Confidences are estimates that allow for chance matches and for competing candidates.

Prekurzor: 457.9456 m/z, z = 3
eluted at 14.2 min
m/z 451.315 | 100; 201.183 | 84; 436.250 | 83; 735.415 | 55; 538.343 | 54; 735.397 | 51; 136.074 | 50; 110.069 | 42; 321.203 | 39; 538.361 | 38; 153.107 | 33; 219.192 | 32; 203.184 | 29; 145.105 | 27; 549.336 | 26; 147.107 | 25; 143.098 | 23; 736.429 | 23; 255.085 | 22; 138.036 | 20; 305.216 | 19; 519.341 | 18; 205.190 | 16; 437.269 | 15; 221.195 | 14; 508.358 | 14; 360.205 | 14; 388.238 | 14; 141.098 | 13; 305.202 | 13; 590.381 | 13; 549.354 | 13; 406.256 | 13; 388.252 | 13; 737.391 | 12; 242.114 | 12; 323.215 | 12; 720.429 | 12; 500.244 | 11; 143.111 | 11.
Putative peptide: (+304.21)-MIADVSK(+304.21) [confident, 99%]
Modified residues: an iTRAQ 8-plex tag on the N-terminus and an iTRAQ 8-plex tag on K7
Molecular formula: C46[13C]14H106N14[15N]2O17S
Mass error: +7.0 ppm
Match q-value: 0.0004
Stretches of unproven order: A3-D4
Ion assignments: 451.315 y1, 538.343 y2, 436.250 b1, 549.336 b2, 735.397 b4, 735.415 y4-NH3

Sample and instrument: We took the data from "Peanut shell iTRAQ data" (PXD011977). The sample was sourced from Arachis hypogaea. Conditions of this sample: run type: fraction series; material: shell; extract: high-pH reversed-phase peptide fraction; itraq channels: mixed treatment conditions. Cleaved with trypsin. Mass spectrometer used: TripleTOF 5600.